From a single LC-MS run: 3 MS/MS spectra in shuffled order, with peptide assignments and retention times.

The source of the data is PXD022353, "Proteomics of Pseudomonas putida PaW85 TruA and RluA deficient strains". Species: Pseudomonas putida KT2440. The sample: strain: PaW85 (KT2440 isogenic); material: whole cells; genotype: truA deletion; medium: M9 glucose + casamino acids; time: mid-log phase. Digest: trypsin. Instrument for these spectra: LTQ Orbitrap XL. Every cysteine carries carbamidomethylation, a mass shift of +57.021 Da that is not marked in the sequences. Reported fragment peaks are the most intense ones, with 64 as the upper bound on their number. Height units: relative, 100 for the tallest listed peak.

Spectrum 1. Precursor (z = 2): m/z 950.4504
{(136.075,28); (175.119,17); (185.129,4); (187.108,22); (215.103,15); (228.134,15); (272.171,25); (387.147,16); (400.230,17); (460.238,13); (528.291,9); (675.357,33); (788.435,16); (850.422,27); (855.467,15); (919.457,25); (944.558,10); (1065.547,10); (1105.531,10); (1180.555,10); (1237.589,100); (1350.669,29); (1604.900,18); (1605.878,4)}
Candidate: DVGDYLGDNYLFQGAPR
How sure: near certain, 99%
Close rivals: n/a
Fragment ions: y1 (175.119), y2 (272.171), y4 (400.230), y5 (528.291), y6 (675.357), y7 (788.435), y9 (1065.547), y10 (1180.555), y11 (1237.589), y12 (1350.669), b2 (215.103), b4 (387.147), a2 (187.108), imm(Y) (136.075)
Recorded at 194.9 min

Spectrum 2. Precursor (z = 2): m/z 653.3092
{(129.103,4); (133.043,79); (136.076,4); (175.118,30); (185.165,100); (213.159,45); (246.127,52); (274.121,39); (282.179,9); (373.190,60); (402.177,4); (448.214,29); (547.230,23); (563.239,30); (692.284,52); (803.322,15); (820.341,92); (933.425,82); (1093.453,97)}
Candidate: VLCLQEDSADR
How sure: near certain, 99%
Close rivals: n/a
Fragment ions: y1 (175.118), y4 (448.214), y5 (563.239), y6 (692.284), y7 (820.341), y8 (933.425), y9 (1093.453), y9^2 (547.230), b2 (213.159), b3 (373.190), a2 (185.165), int(LC-28) (246.127), int(LC) (274.121), int(CLQ) (402.177), imm(C(cam)) (133.043)
Recorded at 83.6 min

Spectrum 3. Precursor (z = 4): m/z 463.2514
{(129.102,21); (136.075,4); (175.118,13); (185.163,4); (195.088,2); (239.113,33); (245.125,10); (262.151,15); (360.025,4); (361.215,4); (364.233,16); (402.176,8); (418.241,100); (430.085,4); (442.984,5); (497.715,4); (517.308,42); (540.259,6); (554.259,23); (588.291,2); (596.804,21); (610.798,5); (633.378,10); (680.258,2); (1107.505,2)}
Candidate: THYYDKADLILVGVSR
How sure: near certain, 99%
Close rivals: n/a
Fragment ions: y1 (175.118), y2 (262.151), y3 (361.215), y4 (418.241), y5 (517.308), b2 (239.113), b3 (402.176), b5 (680.258), b8^2 (497.715), b9 (1107.505), b9^2 (554.259), b10^2 (610.798), y2-17 (245.125), imm(Y) (136.075)
Recorded at 139.8 min